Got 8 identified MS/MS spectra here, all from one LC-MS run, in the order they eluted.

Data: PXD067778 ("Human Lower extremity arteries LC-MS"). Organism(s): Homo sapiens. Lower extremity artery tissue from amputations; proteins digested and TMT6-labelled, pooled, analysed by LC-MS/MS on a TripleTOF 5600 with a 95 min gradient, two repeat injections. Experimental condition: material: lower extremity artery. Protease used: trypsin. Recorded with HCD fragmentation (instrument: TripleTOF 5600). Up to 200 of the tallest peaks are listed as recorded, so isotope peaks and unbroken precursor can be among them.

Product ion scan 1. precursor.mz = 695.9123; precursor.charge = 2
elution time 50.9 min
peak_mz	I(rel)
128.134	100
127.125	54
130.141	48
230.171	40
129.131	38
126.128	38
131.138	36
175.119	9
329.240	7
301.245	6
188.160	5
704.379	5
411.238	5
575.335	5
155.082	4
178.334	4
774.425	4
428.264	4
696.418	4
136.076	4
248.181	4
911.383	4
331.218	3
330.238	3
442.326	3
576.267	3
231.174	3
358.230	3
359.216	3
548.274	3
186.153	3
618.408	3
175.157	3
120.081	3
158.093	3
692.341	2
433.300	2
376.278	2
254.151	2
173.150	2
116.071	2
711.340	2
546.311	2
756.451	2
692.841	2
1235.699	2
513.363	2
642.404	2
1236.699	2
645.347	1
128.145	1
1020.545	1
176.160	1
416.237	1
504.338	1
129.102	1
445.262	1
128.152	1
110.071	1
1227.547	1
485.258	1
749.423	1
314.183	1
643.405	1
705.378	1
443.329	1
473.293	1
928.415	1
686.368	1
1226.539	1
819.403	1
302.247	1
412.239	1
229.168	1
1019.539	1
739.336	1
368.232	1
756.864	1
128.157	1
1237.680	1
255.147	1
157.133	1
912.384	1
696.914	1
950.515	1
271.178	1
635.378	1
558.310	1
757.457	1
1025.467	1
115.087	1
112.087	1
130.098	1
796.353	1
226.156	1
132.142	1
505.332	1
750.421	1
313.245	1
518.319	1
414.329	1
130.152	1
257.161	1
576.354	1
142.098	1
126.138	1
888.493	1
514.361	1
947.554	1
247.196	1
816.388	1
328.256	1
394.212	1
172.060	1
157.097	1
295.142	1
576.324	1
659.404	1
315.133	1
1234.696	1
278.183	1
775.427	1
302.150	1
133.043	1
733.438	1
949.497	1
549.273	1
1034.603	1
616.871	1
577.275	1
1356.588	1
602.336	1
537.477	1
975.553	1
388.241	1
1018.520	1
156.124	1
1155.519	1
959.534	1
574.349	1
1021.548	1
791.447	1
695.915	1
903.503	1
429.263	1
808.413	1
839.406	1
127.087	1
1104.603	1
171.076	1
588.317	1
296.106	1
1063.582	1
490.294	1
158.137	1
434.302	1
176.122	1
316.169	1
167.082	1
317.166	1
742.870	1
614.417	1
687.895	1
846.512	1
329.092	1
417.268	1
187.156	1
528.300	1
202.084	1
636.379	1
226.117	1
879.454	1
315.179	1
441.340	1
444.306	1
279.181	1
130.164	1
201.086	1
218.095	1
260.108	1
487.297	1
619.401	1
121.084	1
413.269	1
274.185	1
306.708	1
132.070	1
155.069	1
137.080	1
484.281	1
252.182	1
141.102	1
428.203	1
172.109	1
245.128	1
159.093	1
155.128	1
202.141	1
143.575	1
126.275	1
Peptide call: (tmt)-VIAENMAGK(tmt)
Match probability: 90%
Explained peaks: reporter ion 126.128, reporter ion 127.125, reporter ion 128.134, reporter ion 129.131, reporter ion 130.141, reporter ion 131.138, reporter ion M+1 132.142, tag ion 230.171, tag ion M+1 231.174, a1 301.245, a1 M+1 302.247, b1 329.240, y1 376.278, a2 414.329, y2 433.300, y2 M+1 434.302, b2 442.326, b2 M+1 443.329, y3 504.338, b3 513.363, y4 635.378, y4 M+1 636.379, b4 642.404, b4 M+1 643.405, precursor^2 695.915, y5 749.423, y5 M+1 750.421, b5 756.451, b5 M+1 757.457, y7 949.497

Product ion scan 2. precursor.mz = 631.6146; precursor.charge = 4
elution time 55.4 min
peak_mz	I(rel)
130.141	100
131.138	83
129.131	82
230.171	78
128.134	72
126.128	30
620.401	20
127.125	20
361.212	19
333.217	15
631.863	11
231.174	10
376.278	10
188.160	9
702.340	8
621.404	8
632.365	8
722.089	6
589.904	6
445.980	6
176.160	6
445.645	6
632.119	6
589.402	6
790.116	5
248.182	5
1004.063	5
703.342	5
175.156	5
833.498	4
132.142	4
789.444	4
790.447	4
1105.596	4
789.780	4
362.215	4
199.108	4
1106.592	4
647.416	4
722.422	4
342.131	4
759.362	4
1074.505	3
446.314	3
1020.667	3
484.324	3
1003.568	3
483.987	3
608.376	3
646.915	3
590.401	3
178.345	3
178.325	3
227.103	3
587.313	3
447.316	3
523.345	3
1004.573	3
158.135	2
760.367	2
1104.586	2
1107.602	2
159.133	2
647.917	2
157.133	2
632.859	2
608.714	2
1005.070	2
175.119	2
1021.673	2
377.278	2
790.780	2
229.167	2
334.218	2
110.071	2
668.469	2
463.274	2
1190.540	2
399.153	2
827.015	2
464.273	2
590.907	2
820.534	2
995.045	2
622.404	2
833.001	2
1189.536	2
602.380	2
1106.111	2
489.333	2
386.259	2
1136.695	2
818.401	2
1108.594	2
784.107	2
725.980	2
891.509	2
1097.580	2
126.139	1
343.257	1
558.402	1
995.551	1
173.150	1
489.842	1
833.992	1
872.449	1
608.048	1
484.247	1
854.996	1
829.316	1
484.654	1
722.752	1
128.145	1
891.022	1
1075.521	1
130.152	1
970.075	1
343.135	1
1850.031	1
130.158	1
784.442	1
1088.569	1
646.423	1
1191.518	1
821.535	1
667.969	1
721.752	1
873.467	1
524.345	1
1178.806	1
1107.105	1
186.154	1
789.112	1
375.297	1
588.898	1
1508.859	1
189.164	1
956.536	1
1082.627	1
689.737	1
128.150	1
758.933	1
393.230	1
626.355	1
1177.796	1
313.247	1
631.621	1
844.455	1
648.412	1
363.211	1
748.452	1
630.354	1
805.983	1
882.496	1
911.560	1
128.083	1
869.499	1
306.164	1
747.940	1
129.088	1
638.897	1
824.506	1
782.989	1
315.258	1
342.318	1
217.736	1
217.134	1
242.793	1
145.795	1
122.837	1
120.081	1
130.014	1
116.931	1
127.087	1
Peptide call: (tmt)-MPEDGLSDDK(tmt)K(tmt)PFK(tmt)
Match probability: 99%
Explained peaks: immonium F 120.081, reporter ion 126.128, reporter ion 127.125, reporter ion 128.134, reporter ion 129.131, reporter ion 130.141, reporter ion 131.138, reporter ion M+1 132.142, tag ion 230.171, tag ion M+1 231.174, a1 333.217, a1 M+1 334.218, int. PED 342.131, int. PED M+1 343.135, b1 361.212, b1 M+1 362.215, y1 376.278, y1 M+1 377.278, int. PEDG 399.153, y5^3 445.645, y5^3 M+1 445.980, y5^3 M+2 446.314, y6^3 483.987, y6^3 M+1 484.324, y6^3 M+2 484.654, y4^2 489.333, y2 523.345, y2 M+1 524.345, b3 587.313, y10^3 608.048, y3 620.401, y3 M+1 621.404, y3 M+2 622.404, precursor^4 631.621, y5^2 667.969, b4 702.340, b4 M+1 703.342, y13^3 721.752, b5 759.362, b5 M+1 760.367, y7^2 782.989, a6 844.455, b6 872.449, y10^2 911.560, b8 1074.505, b9 1189.536, b9 M+1 1190.540

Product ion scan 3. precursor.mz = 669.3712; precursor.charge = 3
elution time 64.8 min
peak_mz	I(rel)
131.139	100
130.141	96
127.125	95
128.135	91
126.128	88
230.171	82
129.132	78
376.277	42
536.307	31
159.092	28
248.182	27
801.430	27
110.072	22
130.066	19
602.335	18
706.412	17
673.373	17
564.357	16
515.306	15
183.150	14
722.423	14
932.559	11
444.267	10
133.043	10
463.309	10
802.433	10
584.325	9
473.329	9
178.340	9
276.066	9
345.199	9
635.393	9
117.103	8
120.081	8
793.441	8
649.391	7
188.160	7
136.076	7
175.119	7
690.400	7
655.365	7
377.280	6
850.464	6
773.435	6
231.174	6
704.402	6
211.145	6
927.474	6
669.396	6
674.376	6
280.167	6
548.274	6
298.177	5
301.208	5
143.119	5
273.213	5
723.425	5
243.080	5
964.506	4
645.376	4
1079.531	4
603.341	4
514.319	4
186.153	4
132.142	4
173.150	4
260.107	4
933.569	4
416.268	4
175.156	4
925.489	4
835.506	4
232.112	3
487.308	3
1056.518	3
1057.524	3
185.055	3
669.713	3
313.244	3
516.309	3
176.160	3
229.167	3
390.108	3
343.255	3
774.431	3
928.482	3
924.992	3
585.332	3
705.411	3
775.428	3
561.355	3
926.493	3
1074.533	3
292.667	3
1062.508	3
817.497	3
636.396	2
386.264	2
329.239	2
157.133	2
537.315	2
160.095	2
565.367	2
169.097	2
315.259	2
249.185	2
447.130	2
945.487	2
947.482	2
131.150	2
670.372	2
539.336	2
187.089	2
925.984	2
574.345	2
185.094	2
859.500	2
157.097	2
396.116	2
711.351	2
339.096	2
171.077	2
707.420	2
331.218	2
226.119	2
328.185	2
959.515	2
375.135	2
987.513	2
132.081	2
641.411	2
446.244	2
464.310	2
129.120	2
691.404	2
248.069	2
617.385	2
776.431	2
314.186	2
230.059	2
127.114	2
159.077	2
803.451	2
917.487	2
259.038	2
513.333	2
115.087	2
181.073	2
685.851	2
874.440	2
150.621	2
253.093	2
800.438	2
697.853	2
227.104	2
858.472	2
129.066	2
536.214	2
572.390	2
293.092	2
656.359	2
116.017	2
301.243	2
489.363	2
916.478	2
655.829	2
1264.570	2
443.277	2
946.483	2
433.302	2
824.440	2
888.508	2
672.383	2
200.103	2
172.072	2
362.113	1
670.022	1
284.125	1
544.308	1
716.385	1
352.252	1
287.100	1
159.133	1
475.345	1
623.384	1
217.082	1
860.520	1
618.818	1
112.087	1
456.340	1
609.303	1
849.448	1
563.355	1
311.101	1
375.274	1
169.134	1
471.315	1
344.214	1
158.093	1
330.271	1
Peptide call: (tmt)-DVASAQWSPLSATSK(tmt)
Match probability: 99%
Explained peaks: reporter ion 126.128, reporter ion 127.125, reporter ion 128.135, reporter ion 129.132, reporter ion 130.141, reporter ion 131.139, reporter ion 131.150, reporter ion M+1 132.142, immonium W 159.092, immonium W M+1 160.095, tag ion 230.171, tag ion M+1 231.174, int. SPL-H2O 280.167, int. SPL 298.177, b1 345.199, y1 376.277, y1 M+1 377.280, a2 416.268, b2 444.267, y2 463.309, y2 M+1 464.310, a3 487.308, b3 515.306, b3 M+1 516.309, y3 564.357, a4 574.345, b4-H2O 584.325, b4-H2O M+1 585.332, b4 602.335, b4 M+1 603.341, y4-H2O 617.385, y4 635.393, y4 M+1 636.396, a5 645.376, b5-H2O 655.365, b5 673.373, b5 M+1 674.376, y5 722.423, y5 M+1 723.425, a6 773.435, a6 M+1 774.431, a6 M+2 775.428, a6 M+3 776.431, b6 801.430, b6 M+1 802.433, y6-H2O 817.497, y6 835.506, y7 932.559, y7 M+1 933.569, a7 959.515, b7 987.513, b8 1074.533

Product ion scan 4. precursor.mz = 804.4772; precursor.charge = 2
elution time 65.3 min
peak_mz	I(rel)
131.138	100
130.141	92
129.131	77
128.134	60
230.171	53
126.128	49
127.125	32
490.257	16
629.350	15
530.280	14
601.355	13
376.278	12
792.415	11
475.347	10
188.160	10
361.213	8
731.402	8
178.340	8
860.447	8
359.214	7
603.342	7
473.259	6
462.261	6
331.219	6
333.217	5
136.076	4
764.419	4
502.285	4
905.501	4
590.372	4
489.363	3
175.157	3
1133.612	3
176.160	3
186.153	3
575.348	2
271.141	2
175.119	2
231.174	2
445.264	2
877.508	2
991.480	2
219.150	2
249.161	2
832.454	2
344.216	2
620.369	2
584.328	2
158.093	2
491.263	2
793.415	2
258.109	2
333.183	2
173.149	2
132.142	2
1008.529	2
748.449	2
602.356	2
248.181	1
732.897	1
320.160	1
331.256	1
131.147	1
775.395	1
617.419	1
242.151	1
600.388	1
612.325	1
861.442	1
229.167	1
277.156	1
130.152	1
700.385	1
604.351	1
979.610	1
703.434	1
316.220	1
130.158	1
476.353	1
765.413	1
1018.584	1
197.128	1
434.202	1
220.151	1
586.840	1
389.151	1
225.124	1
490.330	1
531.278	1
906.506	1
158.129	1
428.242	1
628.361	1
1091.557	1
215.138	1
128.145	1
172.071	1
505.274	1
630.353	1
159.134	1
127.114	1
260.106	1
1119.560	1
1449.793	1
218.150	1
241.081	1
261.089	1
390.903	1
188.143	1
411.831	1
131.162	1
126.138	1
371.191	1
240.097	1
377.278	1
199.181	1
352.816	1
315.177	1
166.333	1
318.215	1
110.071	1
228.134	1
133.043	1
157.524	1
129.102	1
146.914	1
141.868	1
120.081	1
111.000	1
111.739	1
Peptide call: (tmt)-ENGVYLIDVK(tmt)
Match probability: 99%
Explained peaks: reporter ion 126.128, reporter ion 127.125, reporter ion 128.134, reporter ion 129.131, reporter ion 130.141, reporter ion 131.138, reporter ion 131.147, reporter ion M+1 132.142, immonium Y 136.076, tag ion 230.171, tag ion M+1 231.174, int. NGV 271.141, int. GVY 320.160, a1 331.219, b1 359.214, y1 376.278, y1 M+1 377.278, a2 445.264, b2 473.259, y2 475.347, y2 M+1 476.353, a3 502.285, b3 530.280, y3 590.372, a4 601.355, a4 M+1 602.356, b4-NH3 612.325, b4 629.350, b4 M+1 630.353, a5 764.419, b5-NH3 775.395, b5 792.415, b5 M+1 793.415, b6 905.501, b6 M+1 906.506, y6 979.610, b7 1018.584, b8 1133.612
Apparently also in the isolation window: (tmt)-MELQEMQLK(tmt) [z=2] - y2 489.363, b2 490.257, b3 603.342, y3 617.419, b4 731.402, b5 860.447, y5 877.508, b6 991.480

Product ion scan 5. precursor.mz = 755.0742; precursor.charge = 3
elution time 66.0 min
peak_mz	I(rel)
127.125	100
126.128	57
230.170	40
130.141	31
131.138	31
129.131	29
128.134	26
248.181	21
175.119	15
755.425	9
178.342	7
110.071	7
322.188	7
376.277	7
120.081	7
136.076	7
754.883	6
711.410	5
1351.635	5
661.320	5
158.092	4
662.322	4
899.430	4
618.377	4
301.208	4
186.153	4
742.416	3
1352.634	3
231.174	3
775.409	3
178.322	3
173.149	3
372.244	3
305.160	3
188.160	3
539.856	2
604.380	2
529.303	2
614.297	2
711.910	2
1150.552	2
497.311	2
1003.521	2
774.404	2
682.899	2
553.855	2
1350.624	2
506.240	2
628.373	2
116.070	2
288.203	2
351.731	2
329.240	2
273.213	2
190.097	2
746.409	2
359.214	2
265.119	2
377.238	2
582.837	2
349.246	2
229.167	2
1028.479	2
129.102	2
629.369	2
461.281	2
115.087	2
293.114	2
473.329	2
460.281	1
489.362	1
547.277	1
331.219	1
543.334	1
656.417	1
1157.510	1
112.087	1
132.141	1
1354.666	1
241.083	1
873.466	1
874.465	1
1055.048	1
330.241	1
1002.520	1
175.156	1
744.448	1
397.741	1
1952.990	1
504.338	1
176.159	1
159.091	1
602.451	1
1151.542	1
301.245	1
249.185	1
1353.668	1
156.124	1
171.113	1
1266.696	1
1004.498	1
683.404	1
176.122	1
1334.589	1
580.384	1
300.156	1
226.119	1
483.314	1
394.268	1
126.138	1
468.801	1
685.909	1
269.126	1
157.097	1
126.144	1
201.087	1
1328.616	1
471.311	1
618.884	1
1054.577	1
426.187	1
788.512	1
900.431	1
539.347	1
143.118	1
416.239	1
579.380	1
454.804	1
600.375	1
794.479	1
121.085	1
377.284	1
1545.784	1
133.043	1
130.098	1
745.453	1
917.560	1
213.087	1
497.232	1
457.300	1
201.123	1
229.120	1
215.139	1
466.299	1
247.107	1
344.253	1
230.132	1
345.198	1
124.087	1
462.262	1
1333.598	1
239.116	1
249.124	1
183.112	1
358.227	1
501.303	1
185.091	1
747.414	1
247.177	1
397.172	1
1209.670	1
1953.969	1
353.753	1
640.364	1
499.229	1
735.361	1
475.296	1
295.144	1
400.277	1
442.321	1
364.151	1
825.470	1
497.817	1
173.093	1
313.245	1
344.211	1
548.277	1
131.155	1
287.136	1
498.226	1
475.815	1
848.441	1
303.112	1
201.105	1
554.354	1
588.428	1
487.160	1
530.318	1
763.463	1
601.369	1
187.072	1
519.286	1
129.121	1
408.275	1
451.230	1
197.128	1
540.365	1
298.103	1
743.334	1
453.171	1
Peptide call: (tmt)-FK(tmt)TTGLEEGVEYEFR
Match probability: 99%
Explained peaks: immonium R-NH3 112.087, immonium F 120.081, immonium F M+1 121.085, reporter ion 126.128, reporter ion 127.125, reporter ion 128.134, reporter ion 129.131, reporter ion 130.141, reporter ion 131.138, reporter ion M+1 132.141, immonium Y 136.076, y1-NH3 158.092, y1 175.119, y1 M+1 176.122, y3^2 226.119, tag ion 230.170, tag ion M+1 231.174, int. GLE 300.156, y2-NH3 305.160, y2 322.188, a1 349.246, b1 377.238, y3 451.230, b4^2 468.801, b5^2 497.311, b5^2 M+1 497.817, b6^2 553.855, b6^2 M+1 554.354, y4 614.297, b7^2 618.377, b7^2 M+1 618.884, b8^2 682.899, b8^2 M+1 683.404, b9^2 711.410, b9^2 M+1 711.910, y5 743.334, b11^2 825.470, y7 899.430, y7 M+1 900.431, y8 1028.479, y9 1157.510
Apparently also in the isolation window: (tmt)-EGMNIVEAMER [z=2] - b2 416.239, y4 506.240, b3 547.277, b4 661.320, b5 774.404, b7 1002.520

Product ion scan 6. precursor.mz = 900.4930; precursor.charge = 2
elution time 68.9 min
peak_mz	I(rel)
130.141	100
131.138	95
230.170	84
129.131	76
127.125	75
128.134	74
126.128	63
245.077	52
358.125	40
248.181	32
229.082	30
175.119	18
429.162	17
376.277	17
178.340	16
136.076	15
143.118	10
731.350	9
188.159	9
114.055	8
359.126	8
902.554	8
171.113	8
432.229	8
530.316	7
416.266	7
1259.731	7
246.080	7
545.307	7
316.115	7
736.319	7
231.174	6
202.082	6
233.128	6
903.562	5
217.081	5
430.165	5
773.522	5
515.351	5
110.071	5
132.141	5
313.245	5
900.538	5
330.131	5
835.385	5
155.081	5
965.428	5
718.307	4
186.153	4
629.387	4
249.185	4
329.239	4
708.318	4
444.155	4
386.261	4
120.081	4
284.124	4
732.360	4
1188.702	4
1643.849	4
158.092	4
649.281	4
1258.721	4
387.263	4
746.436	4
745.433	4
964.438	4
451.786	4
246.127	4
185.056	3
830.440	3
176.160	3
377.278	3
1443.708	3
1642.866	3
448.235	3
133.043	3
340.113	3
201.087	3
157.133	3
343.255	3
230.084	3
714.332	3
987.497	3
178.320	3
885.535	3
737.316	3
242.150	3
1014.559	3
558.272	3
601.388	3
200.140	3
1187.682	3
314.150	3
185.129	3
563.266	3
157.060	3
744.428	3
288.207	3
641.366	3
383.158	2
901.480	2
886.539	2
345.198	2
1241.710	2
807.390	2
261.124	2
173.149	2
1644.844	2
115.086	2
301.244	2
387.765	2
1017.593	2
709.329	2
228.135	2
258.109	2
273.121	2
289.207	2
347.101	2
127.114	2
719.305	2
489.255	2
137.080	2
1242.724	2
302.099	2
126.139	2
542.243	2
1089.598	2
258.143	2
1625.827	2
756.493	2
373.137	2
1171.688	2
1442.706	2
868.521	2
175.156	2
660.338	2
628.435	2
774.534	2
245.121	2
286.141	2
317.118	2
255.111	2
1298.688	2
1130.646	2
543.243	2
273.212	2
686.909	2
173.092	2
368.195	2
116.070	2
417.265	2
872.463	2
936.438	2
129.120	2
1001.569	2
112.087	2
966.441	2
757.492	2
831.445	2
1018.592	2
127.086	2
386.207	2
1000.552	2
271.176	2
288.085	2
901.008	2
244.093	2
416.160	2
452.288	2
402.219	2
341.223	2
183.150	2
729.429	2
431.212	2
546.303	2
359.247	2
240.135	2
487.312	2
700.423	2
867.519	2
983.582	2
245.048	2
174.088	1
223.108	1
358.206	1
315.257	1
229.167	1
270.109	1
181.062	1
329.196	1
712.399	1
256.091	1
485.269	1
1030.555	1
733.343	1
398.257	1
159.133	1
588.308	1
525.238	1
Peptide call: (ac)-ADEALAGLDEGALRK(tmt)
Match probability: 99%
Explained peaks: immonium R-NH3 112.087, b1 114.055, reporter ion 126.128, reporter ion 127.125, reporter ion 128.134, reporter ion 129.131, reporter ion 130.141, reporter ion 131.138, reporter ion M+1 132.141, a2 201.087, b2 229.082, b2 M+1 230.084, tag ion 230.170, tag ion M+1 231.174, int. LAG 242.150, int. EGA 258.109, int. GLD 286.141, int. DEG 302.099, int. DEA 316.115, int. DEA M+1 317.118, a3 330.131, b3-H2O 340.113, b3 358.125, b3 M+1 359.126, y1-NH3 359.247, int. DEGA 373.137, y1 376.277, y1 M+1 377.278, b4 429.162, b4 M+1 430.165, y2-NH3 515.351, b5 542.243, y3-NH3 628.435, y5-NH3 756.493, y5-NH3 M+1 757.492, y5 773.522, y6-NH3 885.535, y6-NH3 M+1 886.539, y6 902.554, y6 M+1 903.562, y7-NH3 1000.552, y7 1017.593, y7 M+1 1018.592, y9 1187.682, y10-NH3 1241.710, y10 1258.721

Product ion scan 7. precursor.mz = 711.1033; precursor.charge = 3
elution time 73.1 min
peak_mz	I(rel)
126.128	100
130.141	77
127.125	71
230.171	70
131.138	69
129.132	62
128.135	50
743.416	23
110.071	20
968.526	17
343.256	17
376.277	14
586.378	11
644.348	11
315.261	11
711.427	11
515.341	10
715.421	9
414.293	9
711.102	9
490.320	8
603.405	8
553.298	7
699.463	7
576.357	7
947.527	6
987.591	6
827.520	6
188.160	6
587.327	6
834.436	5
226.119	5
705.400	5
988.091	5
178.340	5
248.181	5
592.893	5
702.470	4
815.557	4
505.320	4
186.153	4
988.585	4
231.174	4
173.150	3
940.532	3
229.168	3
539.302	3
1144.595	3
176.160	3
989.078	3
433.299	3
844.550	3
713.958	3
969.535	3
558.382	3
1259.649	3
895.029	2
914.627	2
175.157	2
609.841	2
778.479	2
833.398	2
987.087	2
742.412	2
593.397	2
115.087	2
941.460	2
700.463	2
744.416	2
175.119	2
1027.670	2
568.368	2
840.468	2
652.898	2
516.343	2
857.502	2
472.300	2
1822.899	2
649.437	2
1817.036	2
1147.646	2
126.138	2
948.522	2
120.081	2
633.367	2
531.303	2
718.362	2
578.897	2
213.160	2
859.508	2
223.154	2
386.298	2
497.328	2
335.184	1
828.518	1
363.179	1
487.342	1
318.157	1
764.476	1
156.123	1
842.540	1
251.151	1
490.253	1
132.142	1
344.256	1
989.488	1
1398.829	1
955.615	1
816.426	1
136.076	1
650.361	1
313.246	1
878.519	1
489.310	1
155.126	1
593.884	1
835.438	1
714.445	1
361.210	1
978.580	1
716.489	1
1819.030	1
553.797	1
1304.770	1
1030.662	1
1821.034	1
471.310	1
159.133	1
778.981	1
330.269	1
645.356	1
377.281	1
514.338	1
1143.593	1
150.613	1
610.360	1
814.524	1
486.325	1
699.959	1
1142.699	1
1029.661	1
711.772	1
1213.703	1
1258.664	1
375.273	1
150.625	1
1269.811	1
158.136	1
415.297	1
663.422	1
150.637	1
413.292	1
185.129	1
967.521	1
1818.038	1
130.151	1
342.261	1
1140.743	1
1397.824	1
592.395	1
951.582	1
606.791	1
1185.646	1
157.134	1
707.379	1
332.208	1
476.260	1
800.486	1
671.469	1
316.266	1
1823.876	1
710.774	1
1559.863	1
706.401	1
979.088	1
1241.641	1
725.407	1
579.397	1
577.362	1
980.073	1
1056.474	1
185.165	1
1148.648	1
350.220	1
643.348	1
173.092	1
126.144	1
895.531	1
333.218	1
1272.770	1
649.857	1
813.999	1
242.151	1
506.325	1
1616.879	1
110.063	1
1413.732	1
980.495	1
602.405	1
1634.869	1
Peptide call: (tmt)-LATALQK(tmt)LEEAEK(tmt)
Match probability: 99%
Explained peaks: reporter ion 126.128, reporter ion 127.125, reporter ion 128.135, reporter ion 129.132, reporter ion 130.141, reporter ion 131.138, reporter ion M+1 132.142, tag ion 230.171, tag ion M+1 231.174, a1 315.261, a1 M+1 316.266, b1 343.256, b1 M+1 344.256, y1 376.277, y1 M+1 377.281, a2 386.298, b2 414.293, b2 M+1 415.297, a3 487.342, b3-H2O 497.328, y2 505.320, y2 M+1 506.325, b3 515.341, b3 M+1 516.343, a4 558.382, b4-H2O 568.368, y3 576.357, y3 M+1 577.362, b4 586.378, b7^2 592.893, b7^2 M+1 593.397, b8^2 649.437, y7^2 652.898, a5 671.469, b5 699.463, b5 M+1 700.463, y4 705.400, y4 M+1 706.401, precursor^3 711.102, b9^2 713.958, b10^2 778.479, b10^2 M+1 778.981, b11^2 813.999, y5-H2O 816.426, b6 827.520, b6 M+1 828.518, y5 834.436, y5 M+1 835.438, y11^2 859.508, b12^2 878.519, y12^2 895.029, y12^2 M+1 895.531, y6 947.527

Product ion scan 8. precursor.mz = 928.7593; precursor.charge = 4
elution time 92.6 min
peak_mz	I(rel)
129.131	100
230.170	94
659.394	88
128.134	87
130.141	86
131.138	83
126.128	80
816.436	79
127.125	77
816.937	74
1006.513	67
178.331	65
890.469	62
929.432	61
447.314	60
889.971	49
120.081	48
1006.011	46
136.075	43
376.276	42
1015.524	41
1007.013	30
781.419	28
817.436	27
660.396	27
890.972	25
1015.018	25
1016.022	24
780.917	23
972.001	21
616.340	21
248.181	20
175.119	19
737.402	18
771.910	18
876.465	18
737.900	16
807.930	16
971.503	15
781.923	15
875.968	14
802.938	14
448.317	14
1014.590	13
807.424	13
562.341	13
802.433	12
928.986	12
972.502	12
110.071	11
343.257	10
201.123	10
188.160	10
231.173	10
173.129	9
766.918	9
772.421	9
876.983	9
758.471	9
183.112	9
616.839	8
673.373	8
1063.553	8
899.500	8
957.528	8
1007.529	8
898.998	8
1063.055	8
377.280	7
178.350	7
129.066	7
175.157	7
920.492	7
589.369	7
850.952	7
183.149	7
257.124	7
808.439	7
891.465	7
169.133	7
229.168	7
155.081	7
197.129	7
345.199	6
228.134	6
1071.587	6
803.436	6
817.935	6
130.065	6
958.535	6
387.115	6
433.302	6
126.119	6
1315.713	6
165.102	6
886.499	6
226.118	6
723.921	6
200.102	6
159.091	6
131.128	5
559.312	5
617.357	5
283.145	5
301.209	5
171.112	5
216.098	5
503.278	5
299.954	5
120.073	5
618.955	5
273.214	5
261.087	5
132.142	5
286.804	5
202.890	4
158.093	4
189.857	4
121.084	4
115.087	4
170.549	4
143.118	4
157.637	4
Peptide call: (tmt)-ASLDRPFTNLESAFYSIVGLSSLGAQVPDAK(tmt)
Match probability: 99%
Explained peaks: immonium F 120.081, immonium F M+1 121.084, reporter ion 126.119, reporter ion 126.128, reporter ion 127.125, reporter ion 128.134, int. GA 129.066, reporter ion 129.131, reporter ion 130.141, reporter ion 131.138, reporter ion M+1 132.142, immonium Y 136.075, int. GL-CO 143.118, int. VP-CO 169.133, int. GL 171.112, int. SL-CO 173.129, int. SL-H2O 183.112, int. VP 197.129, int. AQ 200.102, int. SL 201.123, int. TN 216.098, int. NL 228.134, tag ion 230.170, tag ion M+1 231.173, int. GAQ 257.124, a1 273.214, b1 301.209, y1 376.276, y1 M+1 377.280, y2 447.314, y2 M+1 448.317, b8^2 559.312, y3 562.341, b9^2 616.340, b9^2 M+1 616.839, y4 659.394, y4 M+1 660.396, b11^2 737.402, b11^2 M+1 737.900, b12-H2O^2 771.910, b12^2 780.917, b12^2 M+1 781.419, b12^2 M+2 781.923, b13-H2O^2 807.424, b13-NH3^2 807.930, b13-NH3^2 M+1 808.439, b13^2 816.436, b13^2 M+1 816.937, b13^2 M+2 817.436, b13^2 M+3 817.935, b14^2 889.971, b14^2 M+1 890.469, b14^2 M+2 890.972, b15^2 971.503, b15^2 M+1 972.001, b15^2 M+2 972.502, b16-H2O^2 1006.011, b16-NH3^2 1006.513, b16-NH3^2 M+1 1007.013, y8 1014.590, b16^2 1015.018, b16^2 M+1 1015.524, b16^2 M+2 1016.022, b17-NH3^2 1063.055, b17-NH3^2 M+1 1063.553